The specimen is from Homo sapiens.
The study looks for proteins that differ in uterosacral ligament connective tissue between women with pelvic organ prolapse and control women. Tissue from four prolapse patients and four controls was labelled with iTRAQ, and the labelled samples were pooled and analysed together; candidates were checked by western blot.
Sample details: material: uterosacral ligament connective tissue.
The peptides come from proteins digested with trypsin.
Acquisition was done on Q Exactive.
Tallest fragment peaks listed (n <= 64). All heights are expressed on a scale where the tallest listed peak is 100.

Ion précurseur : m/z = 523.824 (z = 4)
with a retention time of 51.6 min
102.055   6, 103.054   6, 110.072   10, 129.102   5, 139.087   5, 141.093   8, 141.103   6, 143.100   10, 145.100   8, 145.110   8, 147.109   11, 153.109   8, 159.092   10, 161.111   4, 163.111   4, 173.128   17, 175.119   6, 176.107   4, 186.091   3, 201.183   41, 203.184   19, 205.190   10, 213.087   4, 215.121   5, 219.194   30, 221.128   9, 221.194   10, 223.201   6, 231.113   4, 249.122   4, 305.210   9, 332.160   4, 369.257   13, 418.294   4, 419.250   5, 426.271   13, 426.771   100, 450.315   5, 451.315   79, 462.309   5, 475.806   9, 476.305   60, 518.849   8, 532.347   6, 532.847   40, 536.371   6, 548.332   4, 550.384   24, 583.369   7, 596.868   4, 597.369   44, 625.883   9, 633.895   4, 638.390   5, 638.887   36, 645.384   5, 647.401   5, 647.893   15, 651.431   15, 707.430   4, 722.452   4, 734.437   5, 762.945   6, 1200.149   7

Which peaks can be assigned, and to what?
451.315 [y1+ +K[+304.2054]], 550.384 [y2+ +V], 651.431 [y3+ +T], 369.257 [b1++ +[+304.2054]-K[+304.2054]], 426.771 [b2++ +D], 476.305 [b3++ +V], 532.847 [b4++ +L], 597.369 [b5++ +E], 647.893 [b6++ +T], 638.887 [b6-H2O++], 762.945 [b8-H2O++], 221.128 [internal TF-CO], 231.113 [internal TF-H2O], 249.122 [internal TF], 102.055 [immonium E], 305.210 [whole tag]

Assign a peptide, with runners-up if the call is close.
[+304.2054]-K[+304.2054]DVLETFTVK[+304.2054]
Assignment confidence: secure, 99%
Competing matches: n/a

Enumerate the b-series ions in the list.
b1, b2, b3, b4, b5 and b6.

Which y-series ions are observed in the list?
y1, y2 and y3.

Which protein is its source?
CD9 antigen (CD9, P21926), residues 170 to 179.